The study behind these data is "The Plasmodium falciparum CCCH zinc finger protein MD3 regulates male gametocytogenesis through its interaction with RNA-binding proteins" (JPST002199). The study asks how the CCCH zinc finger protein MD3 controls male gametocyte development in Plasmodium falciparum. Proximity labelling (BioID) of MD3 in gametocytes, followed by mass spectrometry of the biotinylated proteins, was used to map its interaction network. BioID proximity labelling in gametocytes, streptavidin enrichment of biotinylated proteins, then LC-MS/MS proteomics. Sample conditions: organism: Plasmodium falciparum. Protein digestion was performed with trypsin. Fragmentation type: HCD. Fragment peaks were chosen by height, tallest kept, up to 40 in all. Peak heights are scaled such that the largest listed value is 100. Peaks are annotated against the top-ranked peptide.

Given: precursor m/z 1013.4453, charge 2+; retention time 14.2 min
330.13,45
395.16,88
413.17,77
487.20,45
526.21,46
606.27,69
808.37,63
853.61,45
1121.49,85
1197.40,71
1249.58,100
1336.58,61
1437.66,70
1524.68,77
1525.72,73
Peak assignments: 330.13 b3 | 413.17 b4-H2O | 606.27 y6 | 808.37 y8 | 1121.49 y11 | 1249.58 y13 | 1336.58 y14 | 1437.66 y15 | 1524.68 y16
Possible identities:
1. EEATASTSGAANQTTGTDADK: 0.90
Calculated mass: 2024.8771 Da
Explained intensity: 64%
Bond coverage: 8 of 20
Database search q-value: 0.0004
Observed mass: 2024.876 Da
Stretches of unproven order: E1-A3, T4-A5, G9-A10, A11-Q13, G16-K21